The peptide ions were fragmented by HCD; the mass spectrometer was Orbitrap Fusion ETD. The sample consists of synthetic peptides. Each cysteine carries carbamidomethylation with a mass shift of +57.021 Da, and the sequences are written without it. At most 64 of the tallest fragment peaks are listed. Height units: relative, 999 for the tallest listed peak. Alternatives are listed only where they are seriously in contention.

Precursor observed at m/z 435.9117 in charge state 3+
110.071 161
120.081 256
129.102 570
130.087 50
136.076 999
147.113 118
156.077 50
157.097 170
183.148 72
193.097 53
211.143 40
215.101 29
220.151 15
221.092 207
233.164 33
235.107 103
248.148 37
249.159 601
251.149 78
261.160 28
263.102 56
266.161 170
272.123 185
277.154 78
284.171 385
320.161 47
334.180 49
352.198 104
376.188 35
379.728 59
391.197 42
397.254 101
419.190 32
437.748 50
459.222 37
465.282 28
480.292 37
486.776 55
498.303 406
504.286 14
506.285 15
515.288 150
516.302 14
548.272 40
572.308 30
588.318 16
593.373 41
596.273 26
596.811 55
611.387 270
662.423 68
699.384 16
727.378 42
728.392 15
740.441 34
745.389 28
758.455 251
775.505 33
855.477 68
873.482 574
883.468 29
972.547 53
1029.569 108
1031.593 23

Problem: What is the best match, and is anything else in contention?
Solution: {"LYGVDFLTLHK": 0.99}

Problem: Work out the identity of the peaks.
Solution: y1 147.113 | y2 284.171 | y3 397.254 | y4 498.303 | y5 611.387 | y6 758.455 | y6^2+ 379.728 | y7 873.482 | y8 972.547 | y8^2+ 486.776 | y9 1029.569 | y9^2+ 515.288 | b2 277.154 | b5 548.272 | y1-18 129.102 | y1-17 130.087 | y2-18 266.161 | y4-18 480.292 | y5-18 593.373 | y6-18 740.441 | y7-18 855.477 | y9-18^2+ 506.285 | a2 249.159 | GV internal 157.097 | YG-28 internal 193.097 | VD internal 215.101 | YG internal 221.092 | FL-28 internal 233.164 | DF-28 internal 235.107 | LH internal 251.149 | FL internal 261.160 | DF internal 263.102 | GVD internal 272.123 | YGV internal 320.161 | TLH internal 352.198 | DFL internal 376.188 | GVDF internal 419.190 | LTLH internal 465.282 | Imm-H 110.071 | Imm-F 120.081 | Imm-Y 136.076

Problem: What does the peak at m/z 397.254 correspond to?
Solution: That peak, m/z 397.254, is y3: the last 3 residues (LHK), charge 1+.

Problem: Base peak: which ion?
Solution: The m/z 136.076 peak is Imm-Y, meaning the immonium ion of tyrosine.

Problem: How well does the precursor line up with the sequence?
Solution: Calc. m/z 435.9116, error +0.3 ppm.

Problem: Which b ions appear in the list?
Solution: b2 and b5.